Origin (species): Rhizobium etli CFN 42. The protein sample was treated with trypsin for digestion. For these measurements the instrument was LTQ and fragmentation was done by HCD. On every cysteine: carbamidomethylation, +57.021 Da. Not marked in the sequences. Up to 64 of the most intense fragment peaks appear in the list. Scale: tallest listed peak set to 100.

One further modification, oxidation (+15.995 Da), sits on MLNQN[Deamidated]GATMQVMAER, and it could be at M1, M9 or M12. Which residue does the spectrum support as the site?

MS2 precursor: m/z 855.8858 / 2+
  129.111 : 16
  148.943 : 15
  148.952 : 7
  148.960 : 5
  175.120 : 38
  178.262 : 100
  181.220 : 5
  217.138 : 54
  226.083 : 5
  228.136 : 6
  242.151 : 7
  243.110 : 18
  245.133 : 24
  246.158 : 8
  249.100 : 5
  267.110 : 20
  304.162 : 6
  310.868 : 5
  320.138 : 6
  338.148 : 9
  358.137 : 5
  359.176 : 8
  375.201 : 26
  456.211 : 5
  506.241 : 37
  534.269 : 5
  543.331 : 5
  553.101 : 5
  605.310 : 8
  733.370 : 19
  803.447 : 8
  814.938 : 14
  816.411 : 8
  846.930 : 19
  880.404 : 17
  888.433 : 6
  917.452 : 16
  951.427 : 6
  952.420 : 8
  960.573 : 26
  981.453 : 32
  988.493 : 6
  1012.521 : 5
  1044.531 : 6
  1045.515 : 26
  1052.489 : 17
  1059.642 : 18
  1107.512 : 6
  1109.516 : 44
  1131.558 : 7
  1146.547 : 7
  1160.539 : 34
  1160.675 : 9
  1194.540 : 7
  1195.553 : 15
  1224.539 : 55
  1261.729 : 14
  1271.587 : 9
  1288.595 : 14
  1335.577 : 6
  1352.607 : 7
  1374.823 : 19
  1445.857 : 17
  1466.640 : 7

Checked against y4+ at 506.241, y5+ at 605.310 and y6+ at 733.370: M9 fits, no fit for M12. A fit to y8+ at 981.453, y10+ at 1109.516 and y11+ at 1224.539 is obtained with M9 and not with M1. The modification resides on M9; written in full, MLNQN[Deamidated]GATM[Oxidation]QVMAER.

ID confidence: almost certain, 99%
Annotated peaks: 175.120 (y1+), 217.138 (a2+), 228.136 (internal LN), 243.110 (internal NQ), 245.133 (b2+), 304.162 (y2+), 358.137 (internal NQN[Deamidated]), 359.176 (b3+), 375.201 (y3+), 506.241 (y4+), 605.310 (y5+), 733.370 (y6+), 816.411 (y7-CH4SO+), 880.404 (y7+), 917.452 (y8-CH4SO+), 981.453 (y8+), 988.493 (y9-CH4SO+), 1045.515 (y10-CH4SO+), 1052.489 (y9+), 1109.516 (y10+), 1160.539 (y11-CH4SO+), 1224.539 (y11+), 1288.595 (y12-CH4SO+), 1335.577 (y12-NH3+), 1352.607 (y12+), 1466.640 (y13+)